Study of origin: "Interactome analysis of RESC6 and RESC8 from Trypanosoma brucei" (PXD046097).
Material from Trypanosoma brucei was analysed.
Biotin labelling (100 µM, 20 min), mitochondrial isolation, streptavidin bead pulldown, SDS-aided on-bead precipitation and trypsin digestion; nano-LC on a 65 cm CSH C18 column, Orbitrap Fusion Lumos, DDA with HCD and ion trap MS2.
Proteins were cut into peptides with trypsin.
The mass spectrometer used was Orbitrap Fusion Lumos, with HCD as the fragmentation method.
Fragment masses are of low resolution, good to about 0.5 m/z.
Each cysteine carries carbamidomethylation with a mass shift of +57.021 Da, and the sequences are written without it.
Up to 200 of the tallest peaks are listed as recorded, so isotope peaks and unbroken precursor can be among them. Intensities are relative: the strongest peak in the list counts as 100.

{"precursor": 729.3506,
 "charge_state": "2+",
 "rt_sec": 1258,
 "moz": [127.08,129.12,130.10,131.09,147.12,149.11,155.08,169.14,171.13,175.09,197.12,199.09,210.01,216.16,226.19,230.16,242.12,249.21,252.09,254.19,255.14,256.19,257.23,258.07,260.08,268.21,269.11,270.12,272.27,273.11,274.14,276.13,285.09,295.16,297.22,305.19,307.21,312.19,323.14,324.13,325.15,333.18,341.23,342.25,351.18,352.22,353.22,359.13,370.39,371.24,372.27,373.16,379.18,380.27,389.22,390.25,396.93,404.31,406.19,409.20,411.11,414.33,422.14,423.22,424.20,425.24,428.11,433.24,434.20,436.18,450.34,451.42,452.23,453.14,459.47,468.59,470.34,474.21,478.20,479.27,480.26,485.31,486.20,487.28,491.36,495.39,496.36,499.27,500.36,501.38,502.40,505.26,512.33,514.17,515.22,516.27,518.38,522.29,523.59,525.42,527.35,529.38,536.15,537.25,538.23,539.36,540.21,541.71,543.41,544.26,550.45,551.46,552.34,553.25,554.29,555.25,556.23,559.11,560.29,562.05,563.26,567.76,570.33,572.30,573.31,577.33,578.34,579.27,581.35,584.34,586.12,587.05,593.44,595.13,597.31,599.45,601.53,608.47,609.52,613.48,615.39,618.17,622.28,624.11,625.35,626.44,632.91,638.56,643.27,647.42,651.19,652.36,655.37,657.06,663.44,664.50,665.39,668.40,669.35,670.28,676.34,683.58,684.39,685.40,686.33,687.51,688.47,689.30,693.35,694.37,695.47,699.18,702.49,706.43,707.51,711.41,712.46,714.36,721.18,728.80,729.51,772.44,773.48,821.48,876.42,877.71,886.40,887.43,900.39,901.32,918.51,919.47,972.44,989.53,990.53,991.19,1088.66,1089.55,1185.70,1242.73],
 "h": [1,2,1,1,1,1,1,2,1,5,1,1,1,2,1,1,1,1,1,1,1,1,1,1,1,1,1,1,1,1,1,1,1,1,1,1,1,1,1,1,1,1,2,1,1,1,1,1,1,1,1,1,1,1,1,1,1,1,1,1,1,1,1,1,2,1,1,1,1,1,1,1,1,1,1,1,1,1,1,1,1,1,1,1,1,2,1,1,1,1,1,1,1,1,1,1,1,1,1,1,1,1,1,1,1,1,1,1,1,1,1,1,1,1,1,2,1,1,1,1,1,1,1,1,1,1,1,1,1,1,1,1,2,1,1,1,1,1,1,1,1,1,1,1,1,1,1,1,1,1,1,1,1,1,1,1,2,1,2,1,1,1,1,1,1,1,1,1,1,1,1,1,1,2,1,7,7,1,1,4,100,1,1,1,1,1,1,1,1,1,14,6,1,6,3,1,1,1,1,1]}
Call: TNGPVAPDQSSQEK
Confidence: 0.99
Explained intensity: 16%
Backbone bonds with an ion: 10 of 13
Species: Trypanosoma brucei
Marked peaks:
- 147.12: y1+
- 404.31: y3+
- 491.36: y4+
- 578.34: y5+
- 706.43: y6+
- 821.48: y7+
- 918.51: y8+
- 989.53: y9+
- 495.39: y9++
- 1185.70: y11+
- 593.44: y11++
- 1242.73: y12+
- 216.16: b2+
- 273.11: b3+
- 129.12: y1-H2O+
- 689.30: y6-NH3+
- 353.22: b4-NH3+
- 452.23: b5-NH3+
- 512.33: a6+
- 919.47: y8+ M+1
- 990.53: y9+ M+1